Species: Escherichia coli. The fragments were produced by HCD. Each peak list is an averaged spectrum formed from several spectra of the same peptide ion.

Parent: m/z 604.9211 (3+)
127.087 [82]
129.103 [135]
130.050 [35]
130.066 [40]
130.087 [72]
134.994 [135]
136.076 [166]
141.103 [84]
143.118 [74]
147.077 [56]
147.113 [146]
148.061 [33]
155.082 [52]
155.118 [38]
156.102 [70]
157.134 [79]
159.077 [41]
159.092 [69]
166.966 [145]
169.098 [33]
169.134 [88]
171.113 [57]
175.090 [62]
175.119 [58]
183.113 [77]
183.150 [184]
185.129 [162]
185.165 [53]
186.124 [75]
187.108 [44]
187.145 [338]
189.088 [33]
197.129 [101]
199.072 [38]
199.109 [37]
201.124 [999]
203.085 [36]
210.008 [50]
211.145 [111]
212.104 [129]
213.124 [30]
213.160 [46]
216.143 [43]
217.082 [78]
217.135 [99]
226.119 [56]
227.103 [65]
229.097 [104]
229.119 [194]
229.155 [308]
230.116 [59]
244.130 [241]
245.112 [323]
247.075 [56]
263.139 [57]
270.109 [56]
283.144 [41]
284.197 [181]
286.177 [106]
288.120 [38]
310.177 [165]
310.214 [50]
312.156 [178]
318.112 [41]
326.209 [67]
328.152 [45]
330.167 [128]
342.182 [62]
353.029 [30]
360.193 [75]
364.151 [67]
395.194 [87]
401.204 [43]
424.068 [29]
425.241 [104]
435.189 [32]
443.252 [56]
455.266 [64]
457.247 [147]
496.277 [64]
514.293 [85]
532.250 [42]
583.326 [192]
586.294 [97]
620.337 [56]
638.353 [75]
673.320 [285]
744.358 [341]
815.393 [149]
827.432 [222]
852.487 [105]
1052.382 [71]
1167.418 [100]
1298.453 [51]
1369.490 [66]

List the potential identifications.
DITLAM[Oxidation]DC[Cysteinyl]AASEFYK
Probability: 99%
Next best: none

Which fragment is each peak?
129.103 y1-18 | 130.087 y1-17 | 136.076 immonium Y | 147.077 y2-17^2 | 147.113 y1 | 201.124 a2 | 212.104 internal-AAS-18 | 229.119 b2 | 230.116 internal-AAS | 270.109 internal-ASE-18 | 286.177 internal-TLA | 288.120 internal-ASE | 310.177 y2 | 312.156 b3-18 | 330.167 b3 | 364.151 internal-SEF | 425.241 b4-18 | 435.189 internal-ASEF | 443.252 b4 | 457.247 y3 | 496.277 b5-18 | 514.293 b5 | 586.294 y4 | 673.320 y5 | 744.358 y6 | 815.393 y7

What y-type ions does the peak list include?
y1, y2, y3, y4, y5, y6 and y7.

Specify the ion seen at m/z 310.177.
It is y2 at m/z 310.177: the last 2 residues (YK), charge 1+.

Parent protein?
Enolase (eno, P0A6P9), residues 240 to 254.

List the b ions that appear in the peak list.
b2, b3, b4 and b5.